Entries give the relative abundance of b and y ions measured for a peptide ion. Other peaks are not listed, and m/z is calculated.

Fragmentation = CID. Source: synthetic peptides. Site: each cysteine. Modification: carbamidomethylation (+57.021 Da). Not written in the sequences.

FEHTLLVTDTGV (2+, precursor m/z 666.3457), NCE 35
276.1554 3 y3
391.1823 3 y4
471.2582 1 b8²⁺
492.2300 11 y5
515.2249 2 b4
528.7717 3 b9²⁺
579.2955 22 b10²⁺
591.2985 23 y6
592.8115 100 y11²⁺
607.8062 6 b11²⁺
628.3090 5 b5
704.3825 2 y7
741.3930 7 b6
840.4614 21 b7
941.5091 4 b8
1056.5360 4 b9
1157.5837 2 b10
1184.6157 19 y11
1214.6052 1 b11

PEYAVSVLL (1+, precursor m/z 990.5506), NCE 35
390.1660 12 b3
461.2031 20 b4
530.3548 5 y5
560.2715 48 b5
601.3920 4 y6
647.3035 17 b6
746.3719 36 b7
764.4553 2 y7
859.4560 100 b8